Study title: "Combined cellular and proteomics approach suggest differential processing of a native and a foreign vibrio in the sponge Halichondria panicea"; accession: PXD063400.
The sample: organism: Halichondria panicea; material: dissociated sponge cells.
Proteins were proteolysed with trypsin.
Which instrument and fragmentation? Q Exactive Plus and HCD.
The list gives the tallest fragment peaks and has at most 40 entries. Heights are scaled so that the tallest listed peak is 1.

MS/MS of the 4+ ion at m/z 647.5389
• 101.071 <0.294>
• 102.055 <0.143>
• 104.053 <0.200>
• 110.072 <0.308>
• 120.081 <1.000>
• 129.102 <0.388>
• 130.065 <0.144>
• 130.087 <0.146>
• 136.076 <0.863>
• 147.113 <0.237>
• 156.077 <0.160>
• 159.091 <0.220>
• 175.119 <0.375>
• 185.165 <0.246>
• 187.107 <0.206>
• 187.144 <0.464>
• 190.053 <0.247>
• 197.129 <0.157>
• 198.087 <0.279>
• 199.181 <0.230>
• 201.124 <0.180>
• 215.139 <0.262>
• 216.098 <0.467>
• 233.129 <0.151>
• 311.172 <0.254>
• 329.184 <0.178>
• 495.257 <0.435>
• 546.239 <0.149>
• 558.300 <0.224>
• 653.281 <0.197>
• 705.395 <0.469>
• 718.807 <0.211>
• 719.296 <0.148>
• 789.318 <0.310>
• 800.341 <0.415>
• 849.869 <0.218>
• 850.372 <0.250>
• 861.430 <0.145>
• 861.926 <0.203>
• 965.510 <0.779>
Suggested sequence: GPMLM[+15.9949]QDVVYMDEMAHFDRER via the M+1 peak
Probability: 45%
Runners-up: GPM[+15.9949]LMQDVVYMDEMAHFDRER via the M+1 peak - 40%
The peaks do not settle the modification site.
Measured neutral mass: 2586.126 Da (M+1 peak)
Labelled peaks, assuming the first:
• 101.071 <0.294> immonium Q
• 102.055 <0.143> immonium E
• 104.053 <0.200> immonium M
• 110.072 <0.308> immonium H
• 120.081 <1.000> immonium F
• 129.102 <0.388> none
• 130.065 <0.144> none
• 130.087 <0.146> none
• 136.076 <0.863> immonium Y
• 147.113 <0.237> none
• 156.077 <0.160> none
• 159.091 <0.220> none
• 175.119 <0.375> y1
• 185.165 <0.246> none
• 187.107 <0.206> none
• 187.144 <0.464> none
• 190.053 <0.247> none
• 197.129 <0.157> none
• 198.087 <0.279> none
• 199.181 <0.230> none
• 201.124 <0.180> none
• 215.139 <0.262> none
• 216.098 <0.467> none
• 233.129 <0.151> none
• 311.172 <0.254> none
• 329.184 <0.178> none
• 495.257 <0.435> none
• 546.239 <0.149> b5
• 558.300 <0.224> none
• 653.281 <0.197> y10^2
• 705.395 <0.469> none
• 718.807 <0.211> y11^2
• 719.296 <0.148> none
• 789.318 <0.310> b7
• 800.341 <0.415> y12^2
• 849.869 <0.218> y13^2
• 850.372 <0.250> y13^2 isotope
• 861.430 <0.145> none
• 861.926 <0.203> none
• 965.510 <0.779> none